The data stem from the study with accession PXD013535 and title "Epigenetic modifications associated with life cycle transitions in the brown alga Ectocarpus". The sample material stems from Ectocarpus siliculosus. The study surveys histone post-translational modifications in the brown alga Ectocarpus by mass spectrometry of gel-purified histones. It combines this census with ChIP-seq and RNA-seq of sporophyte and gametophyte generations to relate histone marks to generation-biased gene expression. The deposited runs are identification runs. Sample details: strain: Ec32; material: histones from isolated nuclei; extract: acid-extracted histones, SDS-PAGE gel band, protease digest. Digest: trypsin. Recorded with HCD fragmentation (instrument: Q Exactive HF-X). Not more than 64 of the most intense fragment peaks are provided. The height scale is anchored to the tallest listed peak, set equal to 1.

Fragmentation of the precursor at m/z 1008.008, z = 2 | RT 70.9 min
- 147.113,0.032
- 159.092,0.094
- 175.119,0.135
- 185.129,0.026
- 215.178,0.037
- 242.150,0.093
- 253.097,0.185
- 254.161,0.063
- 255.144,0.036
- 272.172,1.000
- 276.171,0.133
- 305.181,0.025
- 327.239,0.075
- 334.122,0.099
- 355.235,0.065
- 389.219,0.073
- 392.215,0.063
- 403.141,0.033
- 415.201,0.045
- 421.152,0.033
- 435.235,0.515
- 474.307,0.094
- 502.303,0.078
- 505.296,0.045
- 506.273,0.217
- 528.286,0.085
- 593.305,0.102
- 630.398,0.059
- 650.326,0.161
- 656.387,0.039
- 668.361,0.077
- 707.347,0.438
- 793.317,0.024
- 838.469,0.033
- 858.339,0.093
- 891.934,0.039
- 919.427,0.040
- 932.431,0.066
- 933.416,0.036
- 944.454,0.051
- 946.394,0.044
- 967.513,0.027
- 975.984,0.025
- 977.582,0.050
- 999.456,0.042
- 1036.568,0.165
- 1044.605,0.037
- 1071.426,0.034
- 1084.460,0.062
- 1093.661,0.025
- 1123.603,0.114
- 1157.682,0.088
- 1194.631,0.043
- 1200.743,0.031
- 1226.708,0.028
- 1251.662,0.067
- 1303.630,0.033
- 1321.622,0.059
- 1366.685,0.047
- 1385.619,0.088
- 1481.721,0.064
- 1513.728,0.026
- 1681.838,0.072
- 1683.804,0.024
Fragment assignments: y1 +R (175.119); y2 +P (272.172); y3 +Y (435.235); y4 +A (506.273); y5 +S (593.305); y6 +G (650.326); y7 +G (707.347); y8 +C(triox) (858.339); y13 (1385.619); y14 +K (1513.728); b2 +LA (185.129); b3 +G (242.150); b4 +L (355.235); b5 +F (502.303); b6 +K (630.398); b11 (1157.682); y2-H2O (254.161); y2-NH3 (255.144); y13-CH4SO (1321.622); a4 (327.239); a5 (474.307); FK internal (276.171); AGLF internal (389.219); PAM(ox)V internal (415.201); PAM(ox)VI internal (528.286)
Possible sequences:
1) LAGLFKPAM(ox)VIC(triox)GGSAYPR [fairly confident]
Molecular formula: C89H143N23O26S2
Theoretical neutral mass: 2014.0016 Da
Share of listed intensity explained: 65%
Backbone bonds with an ion: 13 of 18
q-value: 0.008
Measured neutral mass: 2014.001 Da
Stretches of unproven order: L1-A2, P7-I11